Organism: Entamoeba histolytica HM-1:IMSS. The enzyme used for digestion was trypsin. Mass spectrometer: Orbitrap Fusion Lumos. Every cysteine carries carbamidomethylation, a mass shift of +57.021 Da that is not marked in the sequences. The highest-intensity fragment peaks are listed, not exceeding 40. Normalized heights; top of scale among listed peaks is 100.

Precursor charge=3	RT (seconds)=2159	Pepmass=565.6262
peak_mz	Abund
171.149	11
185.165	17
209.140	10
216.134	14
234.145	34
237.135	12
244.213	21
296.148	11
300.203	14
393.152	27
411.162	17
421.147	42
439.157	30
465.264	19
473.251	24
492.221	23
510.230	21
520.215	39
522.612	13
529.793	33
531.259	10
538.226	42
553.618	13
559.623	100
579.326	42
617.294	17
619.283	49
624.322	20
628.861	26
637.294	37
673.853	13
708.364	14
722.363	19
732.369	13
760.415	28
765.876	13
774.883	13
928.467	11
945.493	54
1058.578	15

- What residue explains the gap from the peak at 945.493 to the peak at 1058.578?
  Delta = 113.085; match: leucine or isoleucine (L/I) (residue mass 113.084).

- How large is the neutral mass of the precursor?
  Neutral mass = 3 × (m/z − 1.00728) = 1693.857 Da.

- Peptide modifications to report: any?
  Nope.

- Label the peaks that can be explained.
  209.140 int HV-CO; 216.134 y(2)-H2O; 234.145 y(2); 237.135 int HV; 411.162 a(4); 421.147 b(4)-H2O; 439.157 b(4); 465.264 y(12)(3+); 473.251 y(8)(2+); 510.230 a(5); 520.215 b(5)-H2O; 522.612 y(14)(3+); 529.793 y(9)(2+); 538.226 b(5); 559.623 precursor-H2O(3+); 579.326 y(10)(2+); 617.294 b(11)-H2O(2+); 619.283 b(6)-H2O; 628.861 y(11)(2+); 637.294 b(6); 722.363 b(13)-H2O(2+); 732.369 b(7)-H2O; 760.415 y(6); 765.876 b(14)-H2O(2+); 774.883 b(14)(2+); 928.467 y(8)-NH3; 945.493 y(8); 1058.578 y(9)

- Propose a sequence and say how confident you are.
  EGDHVVIGQCRPLSK, probability 99%